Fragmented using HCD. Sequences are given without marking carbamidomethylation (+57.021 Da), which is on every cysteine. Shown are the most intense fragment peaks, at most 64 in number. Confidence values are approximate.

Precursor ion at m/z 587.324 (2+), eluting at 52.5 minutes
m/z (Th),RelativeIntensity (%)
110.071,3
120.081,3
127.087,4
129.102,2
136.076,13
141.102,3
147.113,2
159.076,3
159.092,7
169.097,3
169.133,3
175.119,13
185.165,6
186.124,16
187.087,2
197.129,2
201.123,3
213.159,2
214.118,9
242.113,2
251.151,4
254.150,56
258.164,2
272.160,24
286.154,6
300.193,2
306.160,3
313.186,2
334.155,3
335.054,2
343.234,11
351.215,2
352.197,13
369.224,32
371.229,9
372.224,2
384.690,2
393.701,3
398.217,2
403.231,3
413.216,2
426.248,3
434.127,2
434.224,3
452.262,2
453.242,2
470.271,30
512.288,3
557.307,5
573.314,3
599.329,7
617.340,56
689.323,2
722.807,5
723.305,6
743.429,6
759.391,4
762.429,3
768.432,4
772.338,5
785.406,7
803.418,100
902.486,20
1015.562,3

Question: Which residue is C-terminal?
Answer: R, arginine.

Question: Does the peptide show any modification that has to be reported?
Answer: Nope.

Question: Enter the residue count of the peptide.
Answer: A total of 10 residues.

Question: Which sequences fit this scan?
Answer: ASLVWFTPPR 99%

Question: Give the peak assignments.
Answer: F immonium = 120.081, b2 = 159.076, W immonium = 159.092, y1 = 175.119, internal LV-28 = 185.165, internal SL = 201.123, internal LV = 213.159, b3-18 = 254.150, b3 = 272.160, internal VW = 286.154, internal SLV = 300.193, internal WF-28 = 306.160, internal WF = 334.155, a4 = 343.234, y3-18 = 351.215, y3-17 = 352.197, y3 = 369.224, b4 = 371.229, y6-17(2+) = 393.701, y4-18 = 452.262, y4-17 = 453.242, y4 = 470.271, b5 = 557.307, y5-18 = 599.329, y5 = 617.340, y6-18 = 785.406, y6 = 803.418, y8 = 1015.562

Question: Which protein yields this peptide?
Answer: DNA polymerase subunit gamma-2 (POLG2, Q9UHN1), residues 237 to 246.

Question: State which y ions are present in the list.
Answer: y1, y3, y4, y5, y6 and y8.

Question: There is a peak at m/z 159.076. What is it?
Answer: That peak, m/z 159.076, is b2: the first 2 residues (AS), charge 1+.

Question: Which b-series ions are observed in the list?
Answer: b2, b3, b4 and b5.